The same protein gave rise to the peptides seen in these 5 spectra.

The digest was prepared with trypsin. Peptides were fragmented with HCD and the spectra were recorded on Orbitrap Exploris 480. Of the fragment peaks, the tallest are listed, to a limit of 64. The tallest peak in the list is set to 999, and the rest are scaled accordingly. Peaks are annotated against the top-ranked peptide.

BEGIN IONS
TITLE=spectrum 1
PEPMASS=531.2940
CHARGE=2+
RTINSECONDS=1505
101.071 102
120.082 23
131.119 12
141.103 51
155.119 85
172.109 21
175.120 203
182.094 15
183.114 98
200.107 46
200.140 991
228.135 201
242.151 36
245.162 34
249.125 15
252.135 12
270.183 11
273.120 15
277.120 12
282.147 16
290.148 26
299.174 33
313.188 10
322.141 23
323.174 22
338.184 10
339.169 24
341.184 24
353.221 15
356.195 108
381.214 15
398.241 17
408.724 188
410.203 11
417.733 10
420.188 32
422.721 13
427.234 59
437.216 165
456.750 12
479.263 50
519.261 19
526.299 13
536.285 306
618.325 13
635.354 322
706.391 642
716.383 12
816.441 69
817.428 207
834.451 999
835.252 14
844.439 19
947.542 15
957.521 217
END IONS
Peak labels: imm. Q at 101.071 | imm. F at 120.082 | y1 at 175.120 | a2 at 200.140 | b2 at 228.135 | int(IQ) at 242.151 | int(AVV) at 270.183 | y2-NH3 at 273.120 | y2 at 290.148 | int(QAV) at 299.174 | int(IQA) at 313.188 | b3-H2O at 338.184 | b3-NH3 at 339.169 | b3 at 356.195 | int(QAVV) at 398.241 | y7-H2O²⁺ at 408.724 | b4-NH3 at 410.203 | y7²⁺ at 417.733 | y3-NH3 at 420.188 | b4 at 427.234 | y3 at 437.216 | y4-NH3 at 519.261 | b5 at 526.299 | y4 at 536.285 | y5-NH3 at 618.325 | y5 at 635.354 | y6 at 706.391 | y7-H2O at 816.441 | y7-NH3 at 817.428 | y7 at 834.451 | y8 at 947.542
Candidates:
1. NIQAVVFDR (confidence 99%)

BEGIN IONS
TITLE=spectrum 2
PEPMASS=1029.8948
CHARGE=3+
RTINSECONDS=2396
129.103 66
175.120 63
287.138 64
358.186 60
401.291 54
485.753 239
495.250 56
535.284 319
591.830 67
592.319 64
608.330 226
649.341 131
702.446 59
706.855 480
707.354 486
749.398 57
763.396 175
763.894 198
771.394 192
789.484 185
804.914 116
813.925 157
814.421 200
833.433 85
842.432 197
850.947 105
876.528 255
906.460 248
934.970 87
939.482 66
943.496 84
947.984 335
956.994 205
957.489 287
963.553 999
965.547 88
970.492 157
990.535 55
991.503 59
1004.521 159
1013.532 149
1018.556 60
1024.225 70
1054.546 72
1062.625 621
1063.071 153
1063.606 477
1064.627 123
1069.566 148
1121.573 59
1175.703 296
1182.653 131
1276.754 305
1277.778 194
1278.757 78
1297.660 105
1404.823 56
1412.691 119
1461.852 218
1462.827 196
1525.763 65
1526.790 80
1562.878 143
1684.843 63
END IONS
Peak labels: y1 at 175.120 | int(TGQ) at 287.138 | b3 at 358.186 | y3 at 401.291 | b8²⁺ at 485.753 | b4 at 495.250 | b9²⁺ at 535.284 | b10²⁺ at 591.830 | b5 at 608.330 | b11²⁺ at 649.341 | y6 at 702.446 | b12²⁺ at 706.855 | b12²⁺ isotope at 707.354 | b13²⁺ at 763.396 | b13²⁺ isotope at 763.894 | b6 at 771.394 | y7 at 789.484 | b14-H2O²⁺ at 804.914 | b14²⁺ at 813.925 | b14²⁺ isotope at 814.421 | b15-H2O²⁺ at 833.433 | b7 at 842.432 | y8 at 876.528 | b16²⁺ at 906.460 | b17-H2O²⁺ at 947.984 | b17²⁺ at 956.994 | b17²⁺ isotope at 957.489 | y9 at 963.553 | b8 at 970.492 | b18-H2O²⁺ at 1004.521 | b18²⁺ at 1013.532 | precursor-NH3³⁺ at 1024.225 | b19-NH3²⁺ at 1054.546 | y10 at 1062.625 | b19²⁺ at 1063.071 | b9 at 1069.566 | y11 at 1175.703 | b10 at 1182.653 | y12 at 1276.754 | b11 at 1297.660 | y13 at 1404.823 | b12 at 1412.691 | y14 at 1461.852 | b13 at 1525.763 | y15 at 1562.878
Candidates:
1. SNRHIYAQVIDDLTGQTLVSSSSLTLLR (confidence 99%)

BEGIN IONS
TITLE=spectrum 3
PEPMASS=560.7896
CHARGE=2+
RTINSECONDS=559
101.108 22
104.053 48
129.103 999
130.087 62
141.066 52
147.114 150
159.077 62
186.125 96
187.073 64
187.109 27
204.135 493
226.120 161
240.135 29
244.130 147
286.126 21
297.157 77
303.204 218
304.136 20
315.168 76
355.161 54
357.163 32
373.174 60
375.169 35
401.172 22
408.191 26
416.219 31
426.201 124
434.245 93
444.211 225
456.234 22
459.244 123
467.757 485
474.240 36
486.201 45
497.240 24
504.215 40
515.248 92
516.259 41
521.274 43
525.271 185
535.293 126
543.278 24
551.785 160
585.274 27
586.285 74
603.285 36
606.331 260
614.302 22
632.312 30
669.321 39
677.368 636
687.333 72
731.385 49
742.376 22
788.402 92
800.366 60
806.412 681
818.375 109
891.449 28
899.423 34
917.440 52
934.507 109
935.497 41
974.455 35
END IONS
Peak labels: imm. K at 101.108 | imm. M at 104.053 | y1-H2O at 129.103 | y1-NH3 at 130.087 | y1 at 147.114 | a2 at 159.077 | y2-H2O at 186.125 | b2 at 187.073 | y2-NH3 at 187.109 | y2 at 204.135 | int(DK) at 244.130 | int(ATM-H2O) at 286.126 | b3-H2O at 297.157 | y3 at 303.204 | int(ATM) at 304.136 | b3 at 315.168 | int(DKE-H2O) at 355.161 | int(DKE) at 373.174 | int(AATM) at 375.169 | a4 at 416.219 | b4-H2O at 426.201 | y4 at 434.245 | b4 at 444.211 | y9-NH3²⁺ at 459.244 | y9²⁺ at 467.757 | b5-H2O at 497.240 | b5 at 515.248 | y10²⁺ at 525.271 | y5 at 535.293 | precursor-H2O²⁺ at 551.785 | b6 at 586.285 | y6 at 606.331 | b7-H2O at 669.321 | y7 at 677.368 | b7 at 687.333 | y8-H2O at 788.402 | b8-H2O at 800.366 | y8 at 806.412 | b8 at 818.375 | b9 at 917.440 | y9 at 934.507
Candidates:
1. ADKEAATMVGK (confidence 99%)

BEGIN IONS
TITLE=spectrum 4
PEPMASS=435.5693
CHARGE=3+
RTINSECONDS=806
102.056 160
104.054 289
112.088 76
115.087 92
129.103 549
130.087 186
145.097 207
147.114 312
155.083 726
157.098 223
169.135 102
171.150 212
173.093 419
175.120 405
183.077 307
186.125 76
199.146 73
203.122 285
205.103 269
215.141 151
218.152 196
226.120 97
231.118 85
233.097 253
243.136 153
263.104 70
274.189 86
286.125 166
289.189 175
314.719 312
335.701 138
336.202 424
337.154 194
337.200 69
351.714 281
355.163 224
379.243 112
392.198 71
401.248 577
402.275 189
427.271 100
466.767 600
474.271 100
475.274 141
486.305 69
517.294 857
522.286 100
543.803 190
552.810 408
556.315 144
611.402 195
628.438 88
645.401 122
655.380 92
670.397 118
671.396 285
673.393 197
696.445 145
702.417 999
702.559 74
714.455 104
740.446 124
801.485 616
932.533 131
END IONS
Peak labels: a1 at 102.056 | imm. M at 104.054 | y1-H2O at 129.103 | y1-NH3 at 130.087 | y3²⁺ at 145.097 | y1 at 147.114 | int(VG) at 157.098 | a2 at 173.093 | b2-H2O at 183.077 | int(GK) at 186.125 | int(MV-CO) at 203.122 | int(TM-CO) at 205.103 | y2 at 218.152 | int(MV) at 231.118 | int(TM) at 233.097 | y3 at 289.189 | y7²⁺ at 351.714 | b4-H2O at 355.163 | y8²⁺ at 401.248 | y4 at 402.275 | y9²⁺ at 466.767 | y5 at 517.294 | y11-H2O²⁺ at 543.803 | y11²⁺ at 552.810 | y6 at 645.401 | y7 at 702.417 | y8 at 801.485 | y9 at 932.533
Candidates:
1. EAATMVGKDLAAK (confidence 99%)

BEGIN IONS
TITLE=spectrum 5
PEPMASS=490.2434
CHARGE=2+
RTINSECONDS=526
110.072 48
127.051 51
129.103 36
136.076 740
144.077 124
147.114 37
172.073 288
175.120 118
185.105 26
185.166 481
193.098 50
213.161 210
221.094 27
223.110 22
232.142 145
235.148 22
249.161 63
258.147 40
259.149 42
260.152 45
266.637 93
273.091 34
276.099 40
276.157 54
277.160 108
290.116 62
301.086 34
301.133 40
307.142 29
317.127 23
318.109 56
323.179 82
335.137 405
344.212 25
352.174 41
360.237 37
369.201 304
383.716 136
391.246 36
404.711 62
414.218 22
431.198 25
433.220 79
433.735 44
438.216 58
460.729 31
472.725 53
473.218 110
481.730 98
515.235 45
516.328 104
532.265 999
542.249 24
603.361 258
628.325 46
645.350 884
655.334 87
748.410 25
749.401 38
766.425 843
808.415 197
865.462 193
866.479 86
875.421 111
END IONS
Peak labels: imm. H at 110.072 | imm. Y at 136.076 | a2 at 144.077 | b2 at 172.073 | y1 at 175.120 | int(GY-CO) at 193.098 | int(GY) at 221.094 | y2 at 232.142 | y4²⁺ at 266.637 | int(YH) at 301.133 | a3 at 307.142 | b3-H2O at 317.127 | b3-NH3 at 318.109 | y5²⁺ at 323.179 | b3 at 335.137 | y3-NH3 at 352.174 | y3 at 369.201 | y6²⁺ at 404.711 | int(IYH) at 414.218 | b4-NH3 at 431.198 | y7²⁺ at 433.220 | precursor-NH3²⁺ at 481.730 | y4-NH3 at 515.235 | y4 at 532.265 | y5-NH3 at 628.325 | y5 at 645.350 | y6 at 808.415
Candidates:
1. NGYIYHGR (confidence 99%)

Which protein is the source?
Large ribosomal subunit protein uL18 (rplR, A0A4P6HMH8, Solidesulfovibrio carbinolicus).

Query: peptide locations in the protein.
SNRHIYAQVIDDLTGQTLVSSSSLTLLR (34-61), ADKEAATMVGK (68-78), EAATMVGKDLAAK (71-83), NIQAVVFDR (88-96), NGYIYHGR (97-104).

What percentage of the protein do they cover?
The peptides cover 61 of the 119 residues, i.e. 51%.